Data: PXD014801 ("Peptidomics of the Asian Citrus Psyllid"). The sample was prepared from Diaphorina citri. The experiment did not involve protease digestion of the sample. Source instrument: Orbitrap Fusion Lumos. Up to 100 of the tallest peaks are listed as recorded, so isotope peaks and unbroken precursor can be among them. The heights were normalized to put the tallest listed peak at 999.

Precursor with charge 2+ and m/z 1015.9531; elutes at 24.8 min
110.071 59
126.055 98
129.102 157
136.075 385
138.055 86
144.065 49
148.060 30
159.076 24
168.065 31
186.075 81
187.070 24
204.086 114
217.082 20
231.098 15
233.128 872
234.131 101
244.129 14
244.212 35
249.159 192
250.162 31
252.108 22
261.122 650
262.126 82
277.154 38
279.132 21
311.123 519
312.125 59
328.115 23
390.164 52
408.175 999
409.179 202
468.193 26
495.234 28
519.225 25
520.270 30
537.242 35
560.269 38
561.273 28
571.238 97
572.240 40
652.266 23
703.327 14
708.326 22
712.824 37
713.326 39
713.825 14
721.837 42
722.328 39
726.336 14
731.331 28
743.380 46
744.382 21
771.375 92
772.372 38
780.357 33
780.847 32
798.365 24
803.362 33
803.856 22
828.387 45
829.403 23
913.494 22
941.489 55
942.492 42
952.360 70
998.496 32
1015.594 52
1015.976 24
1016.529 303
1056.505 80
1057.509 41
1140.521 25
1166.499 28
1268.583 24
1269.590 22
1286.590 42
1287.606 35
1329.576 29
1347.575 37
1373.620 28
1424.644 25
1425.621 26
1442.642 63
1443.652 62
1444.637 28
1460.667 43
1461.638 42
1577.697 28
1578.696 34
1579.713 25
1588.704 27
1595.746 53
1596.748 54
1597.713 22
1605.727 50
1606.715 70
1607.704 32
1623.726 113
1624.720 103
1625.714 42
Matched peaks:
| m/z | ion |
|---|---|
| 148.060 | y(1) +E |
| 311.123 | y(2) +Y |
| 408.175 | y(3) +P |
| 571.238 | y(4) +Y |
| 277.154 | b(2) +YI |
| 520.270 | b(4) +KD |
| 771.375 | b(6) +NH |
| 941.489 | b(8) +GI |
| 1056.505 | b(9) +D |
| 1286.590 | b(11) +TE |
| 1373.620 | b(12) +S |
| 1460.667 | b(13) +S |
| 1623.726 | b(14) +Y |
| 390.164 | y(3)-H2O |
| 1140.521 | b(10)-NH3 |
| 1268.583 | b(11)-H2O |
| 1442.642 | b(13)-H2O |
| 721.837 | b(13)-H2O²⁺ |
| 722.328 | b(13)-NH3²⁺ |
| 1605.727 | b(14)-H2O |
| 803.362 | b(14)-H2O²⁺ |
| 249.159 | a(2) |
| 743.380 | a(6) |
| 217.082 | internal DT |
| 231.098 | internal TE |
| 233.128 | internal YP-CO |
| 244.129 | internal KD |
| 252.108 | internal NH |
| 261.122 | internal YP |
| 110.071 | immonium H |
| 136.075 | immonium Y |
| 234.131 | internal YP-CO isotope |
| 250.162 | a(2) isotope |
| 262.126 | internal YP isotope |
| 312.125 | y(2) isotope |
| 409.179 | y(3) isotope |
| 572.240 | y(4) isotope |
| 744.382 | a(6) isotope |
| 772.372 | b(6) isotope |
| 803.856 | b(14)-H2O²⁺ isotope |
| 942.492 | b(8) isotope |
| 1057.509 | b(9) isotope |
| 1269.590 | b(11)-H2O isotope |
| 1443.652 | b(13)-H2O isotope |
| 1624.720 | b(14) isotope |
| 1625.714 | b(14) 2nd isotope |
Top hit: YIKDNHGIDTESSYPYE
Est. probability: 99%
Alternative assignments: none found
Formula: C90H127N21O33
Calculated monoisotopic mass: 2029.8905 Da
Bonds covered: 11 of 16
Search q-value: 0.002
Neutral mass: 2029.892 Da
Stretches of unproven order: Y1-I2, K3-D4, N5-H6, G7-I8, T10-E11